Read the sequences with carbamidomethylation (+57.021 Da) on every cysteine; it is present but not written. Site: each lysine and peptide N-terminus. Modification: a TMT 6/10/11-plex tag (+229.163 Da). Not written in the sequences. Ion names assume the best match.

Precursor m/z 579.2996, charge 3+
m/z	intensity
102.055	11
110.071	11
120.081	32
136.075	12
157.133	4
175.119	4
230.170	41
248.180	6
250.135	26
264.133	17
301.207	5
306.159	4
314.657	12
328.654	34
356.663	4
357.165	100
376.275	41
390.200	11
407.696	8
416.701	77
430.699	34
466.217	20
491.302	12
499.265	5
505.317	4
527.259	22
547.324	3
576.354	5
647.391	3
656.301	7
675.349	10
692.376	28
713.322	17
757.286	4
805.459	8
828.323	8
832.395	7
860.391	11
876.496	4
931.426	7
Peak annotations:
y1: 376.275
y2: 491.302
y4: 692.376
y5: 805.459
y6: 876.496
b1: 390.200
b2: 527.259
b2^2+: 264.133
b3: 656.301
b3^2+: 328.654
b4: 713.322
b4^2+: 357.165
b5: 860.391
b5^2+: 430.699
b6: 931.426
b6^2+: 466.217
y4-17: 675.349
a2: 499.265
a5: 832.395
imm(E): 102.055
imm(H): 110.071
imm(F): 120.081
tag ion: 230.170
Sequence: CHEGFALNSDK
Reliability: 99%
Monoisotopic mass: 1734.8765 Da
Explained intensity: 72%
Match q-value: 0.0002
Protein's organism: Mus musculus

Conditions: Source species: Mus musculus. The sample: material: primary lung fibroblasts; tmt channels: control, hypoosmotic, hyperosmotic, low temperature, high temperature (duplicates) mixed in one run. Digestion protease: trypsin. Instrument and fragmentation method: Q Exactive, HCD.